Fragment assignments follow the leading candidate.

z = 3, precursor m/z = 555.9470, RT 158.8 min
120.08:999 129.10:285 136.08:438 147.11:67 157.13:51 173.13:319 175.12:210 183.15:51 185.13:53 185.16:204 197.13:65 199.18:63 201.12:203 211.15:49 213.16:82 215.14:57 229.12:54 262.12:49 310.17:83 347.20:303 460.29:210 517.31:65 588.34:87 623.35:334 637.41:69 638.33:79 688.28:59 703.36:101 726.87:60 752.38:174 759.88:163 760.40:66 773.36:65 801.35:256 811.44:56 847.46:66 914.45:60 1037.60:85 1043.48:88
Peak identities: imm. F (120.08); imm. Y (136.08); y(5) (623.35); y(3) (347.20); b(6) (801.35); y(4) (460.29); y(1) (175.12); y(6) (752.38); y(12)++ (759.88); b(8) (1043.48); y(7)-H2O (847.46); a(6) (773.36); int. LT-H2O (197.13); b(5) (688.28); int. LT (215.14); b(2) (262.12)
Matches:
1) FNEQFLIEYLTAR + a sodium ion in place of a proton (+21.982 Da) (site open)	very likely, 90%
Protein match: Protein ECM21 (ECM21, P38167)
Organism: Saccharomyces cerevisiae

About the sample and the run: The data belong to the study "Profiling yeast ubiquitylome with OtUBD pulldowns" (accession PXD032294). The sample was prepared from Saccharomyces cerevisiae. The sample: material: whole cell lysate, affinity pulldown eluate; medium: YPD; time: mid-exponential phase. The proteins had been digested by trypsin. Instrument for these spectra: Q Exactive.